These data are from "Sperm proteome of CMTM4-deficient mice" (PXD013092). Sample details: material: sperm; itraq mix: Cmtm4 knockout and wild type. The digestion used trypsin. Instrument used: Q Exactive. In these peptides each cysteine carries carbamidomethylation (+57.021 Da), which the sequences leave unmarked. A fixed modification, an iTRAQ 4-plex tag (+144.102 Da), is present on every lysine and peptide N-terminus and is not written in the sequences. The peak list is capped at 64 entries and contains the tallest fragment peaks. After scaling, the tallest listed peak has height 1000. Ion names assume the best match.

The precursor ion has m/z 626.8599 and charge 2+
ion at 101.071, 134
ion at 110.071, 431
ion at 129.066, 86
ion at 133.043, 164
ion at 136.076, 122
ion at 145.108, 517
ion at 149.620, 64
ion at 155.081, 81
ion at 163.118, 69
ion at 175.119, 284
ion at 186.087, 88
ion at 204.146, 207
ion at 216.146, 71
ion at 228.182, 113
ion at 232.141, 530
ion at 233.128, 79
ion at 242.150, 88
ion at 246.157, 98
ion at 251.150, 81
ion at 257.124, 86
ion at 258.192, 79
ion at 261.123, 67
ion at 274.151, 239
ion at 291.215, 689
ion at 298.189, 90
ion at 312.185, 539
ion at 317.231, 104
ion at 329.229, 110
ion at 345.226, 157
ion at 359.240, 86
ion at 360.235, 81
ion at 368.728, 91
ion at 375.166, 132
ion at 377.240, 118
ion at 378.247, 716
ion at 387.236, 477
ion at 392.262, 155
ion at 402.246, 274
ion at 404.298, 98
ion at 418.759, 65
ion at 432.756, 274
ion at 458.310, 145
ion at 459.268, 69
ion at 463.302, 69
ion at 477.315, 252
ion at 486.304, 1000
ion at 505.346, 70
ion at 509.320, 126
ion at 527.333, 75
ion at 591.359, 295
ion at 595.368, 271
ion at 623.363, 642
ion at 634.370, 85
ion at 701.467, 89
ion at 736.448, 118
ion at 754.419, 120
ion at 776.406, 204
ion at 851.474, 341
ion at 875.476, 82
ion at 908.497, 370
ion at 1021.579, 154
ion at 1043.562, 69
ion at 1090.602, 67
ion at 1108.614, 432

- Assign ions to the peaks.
  291.215 is y1; 378.247 is y2; 477.315 is y3; 591.359 is y4; 754.419 is y5; 851.474 is y6; 908.497 is y7; 1021.579 is y8; 232.141 is b1; 345.226 is b2; 402.246 is b3; 776.406 is b6; 875.476 is b7; 360.235 is y2-H2O; 204.146 is a1; 317.231 is a2; 375.166 is int(PYN); 136.076 is Y immonium; 145.108 is cleaved tag

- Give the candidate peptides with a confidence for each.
  SLGPYNVSK
Certainty: 0.99

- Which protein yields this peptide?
  Dehydrogenase/reductase SDR family member 4 (Dhrs4, Q99LB2), residues 179 to 187.

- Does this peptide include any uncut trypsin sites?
  No missed sites.

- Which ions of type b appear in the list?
  b1, b2, b3, b6 and b7.